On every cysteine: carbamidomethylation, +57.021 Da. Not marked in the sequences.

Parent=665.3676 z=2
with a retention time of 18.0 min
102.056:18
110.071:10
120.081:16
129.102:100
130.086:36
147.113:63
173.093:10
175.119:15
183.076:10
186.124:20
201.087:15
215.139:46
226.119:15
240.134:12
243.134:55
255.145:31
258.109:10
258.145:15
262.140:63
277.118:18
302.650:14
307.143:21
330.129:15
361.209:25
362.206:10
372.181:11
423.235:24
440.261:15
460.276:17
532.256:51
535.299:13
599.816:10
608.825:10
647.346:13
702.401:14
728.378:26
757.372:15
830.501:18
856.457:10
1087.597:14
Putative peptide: IEEQKEIVVDK, 99%
Formula: C58H100N14O21
Error: +1.4 ppm
Matched intensity: 60%
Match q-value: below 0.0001
Protein's organism: Echinococcus multilocularis
Order not fixed by the main ion series: E3-Q4
Matched peaks: 129.102 -> y1-H2O | 147.113 -> y1 | 262.140 -> y2 | 243.134 -> b2 | 215.139 -> a2 | 130.086 -> y1-NH3 | 361.209 -> y3 | 102.056 -> imm(E) | 830.501 -> y7 | 460.276 -> y4 | 258.145 -> int(KE) | 757.372 -> b6 | 702.401 -> y6 | 1087.597 -> y9 | 535.299 -> y9-H2O^2 | 240.134 -> int(KE-H2O) | 258.109 -> int(EQ) | 599.816 -> y10-H2O^2 | 608.825 -> y10^2

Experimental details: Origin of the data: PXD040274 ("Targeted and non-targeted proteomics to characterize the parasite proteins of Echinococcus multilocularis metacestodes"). The biological material was derived from Echinococcus multilocularis. The study characterises the proteome of in vitro grown Echinococcus multilocularis metacestodes, comparing vesicle tissue, vesicle fluid and conditioned culture medium, plus vesicle fluid from infected mice, and uses targeted proteomics to follow uptake of HA-tagged antigen B subunits. Recorded for this sample: material: metacestode vesicle tissue; method: nanoLC C18, Q Exactive, data-dependent label-free. The sample was digested using trypsin. Peptides were fragmented with HCD.